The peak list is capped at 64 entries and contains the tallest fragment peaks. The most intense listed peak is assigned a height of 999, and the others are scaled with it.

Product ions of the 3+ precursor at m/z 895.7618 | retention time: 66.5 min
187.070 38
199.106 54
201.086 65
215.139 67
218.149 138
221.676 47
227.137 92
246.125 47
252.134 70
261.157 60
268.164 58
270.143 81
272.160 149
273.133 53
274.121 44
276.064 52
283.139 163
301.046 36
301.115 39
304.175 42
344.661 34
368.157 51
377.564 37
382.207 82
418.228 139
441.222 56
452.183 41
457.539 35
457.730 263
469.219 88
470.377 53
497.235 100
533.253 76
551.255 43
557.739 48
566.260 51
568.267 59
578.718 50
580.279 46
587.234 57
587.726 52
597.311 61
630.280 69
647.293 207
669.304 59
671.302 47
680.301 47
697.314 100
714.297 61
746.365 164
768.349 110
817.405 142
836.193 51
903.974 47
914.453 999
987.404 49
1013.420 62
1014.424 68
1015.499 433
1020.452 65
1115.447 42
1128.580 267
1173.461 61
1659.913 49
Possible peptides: {"VATPANWKDGEDC[Carbamidomethyl]IITPAVNDAEAK": 0.90}
PTMs: carbamidomethylation on C13
Chemical formula: C115H181N31O41S
Monoisotopic mass: 2684.2752 Da
Mass error: -4.3 ppm
Cleavages seen: 10 of 24
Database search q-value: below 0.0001
From protein: Peroxiredoxin (bcp3, A0A0K2GCR5)
Residues: 165-189
Measured neutral mass: 2684.264 Da
Order taken from the database: V1-T3, P4-I14, A22-E23, A24-K25
Annotation: 187.070 internal GE, 199.106 internal TP, 201.086 internal AE, 215.139 internal IT, 218.149 y(2), 246.125 internal C[Carbamidomethyl]I-CO, 252.134 internal ATP-H2O, 268.164 internal PAV, 270.143 internal ATP, 272.160 b(3), 274.121 internal C[Carbamidomethyl]I, 276.064 internal DC[Carbamidomethyl], 283.139 internal PAN, 301.115 internal NDA, 382.207 internal PAVN, 418.228 y(4), 457.730 y(9)++, 469.219 internal PANW, 497.235 internal PAVND, 533.253 y(5), 568.267 internal PAVNDA, 597.311 internal PANWK, 647.293 y(6), 714.297 b(13)-NH3++, 746.365 y(7), 817.405 y(8), 914.453 y(9), 1015.499 y(10), 1128.580 y(11)

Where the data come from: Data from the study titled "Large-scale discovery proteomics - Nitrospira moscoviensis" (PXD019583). The biological source of the sample is Nitrospira moscoviensis. Sample details: run type: fraction series; strain: M-1; genome: NZ_CP011801.1; material: cells; medium: NOB mineral salts medium with nitrite; setting: membrane bioreactor, steady state; extract: soluble protein fraction, high pH reversed-phase fractionated; fraction: high pH fraction 6. Digestion enzyme: trypsin. Measured on Q Exactive.